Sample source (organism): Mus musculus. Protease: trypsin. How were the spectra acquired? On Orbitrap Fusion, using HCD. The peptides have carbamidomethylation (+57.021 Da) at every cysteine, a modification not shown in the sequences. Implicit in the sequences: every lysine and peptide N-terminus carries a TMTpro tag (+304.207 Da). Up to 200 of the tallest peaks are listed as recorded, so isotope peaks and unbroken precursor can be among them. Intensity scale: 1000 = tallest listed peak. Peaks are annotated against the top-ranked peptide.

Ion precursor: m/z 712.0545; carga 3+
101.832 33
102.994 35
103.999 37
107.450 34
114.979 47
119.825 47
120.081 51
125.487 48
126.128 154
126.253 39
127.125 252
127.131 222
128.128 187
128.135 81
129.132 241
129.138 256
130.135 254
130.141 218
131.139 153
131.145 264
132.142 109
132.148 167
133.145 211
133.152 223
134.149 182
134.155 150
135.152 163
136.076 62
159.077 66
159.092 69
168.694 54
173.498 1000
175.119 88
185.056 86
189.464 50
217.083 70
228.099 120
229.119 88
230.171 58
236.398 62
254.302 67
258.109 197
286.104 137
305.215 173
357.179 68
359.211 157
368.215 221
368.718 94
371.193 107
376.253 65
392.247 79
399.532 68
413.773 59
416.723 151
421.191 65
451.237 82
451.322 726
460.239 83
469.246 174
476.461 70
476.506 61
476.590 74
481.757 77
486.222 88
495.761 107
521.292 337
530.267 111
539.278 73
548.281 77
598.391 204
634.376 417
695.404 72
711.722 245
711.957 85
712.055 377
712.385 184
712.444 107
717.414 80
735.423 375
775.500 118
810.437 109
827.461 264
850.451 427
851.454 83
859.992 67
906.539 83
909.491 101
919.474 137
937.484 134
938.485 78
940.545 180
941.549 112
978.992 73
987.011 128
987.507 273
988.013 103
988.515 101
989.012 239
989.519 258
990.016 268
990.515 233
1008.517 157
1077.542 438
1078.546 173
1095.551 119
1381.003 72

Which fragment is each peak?
120.081 immonium F; 126.128 reporter; 127.125 reporter; 127.131 reporter; 128.128 reporter; 128.135 reporter; 129.132 reporter; 129.138 reporter; 130.135 reporter; 130.141 reporter; 131.139 reporter; 131.145 reporter; 132.142 reporter; 132.148 reporter; 133.145 reporter; 133.152 reporter; 134.149 reporter; 134.155 reporter; 135.152 reporter; 159.077 internal-SA; 217.083 internal-TD; 229.119 internal-LD; 305.215 whole tag; 392.247 b1; 451.322 y1; 521.292 b2; 598.391 y2; 634.376 b3; 695.404 y3-NH3; 712.055 p^3+; 712.385 p^3+ 13C; 717.414 b4-H2O; 735.423 b4; 810.437 y4-NH3; 827.461 y4; 850.451 b5; 851.454 b5 13C; 909.491 a6; 919.474 b6-H2O; 937.484 b6; 938.485 b6 13C; 940.545 y5; 941.549 y5 13C; 1008.517 b7; 1077.542 b8-H2O; 1078.546 b8-H2O 13C; 1095.551 b8

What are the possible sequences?
SELTDSASVLDNFK
Assignment confidence: high

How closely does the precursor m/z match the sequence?
Error -1.6 ppm vs. calculated m/z 712.0556.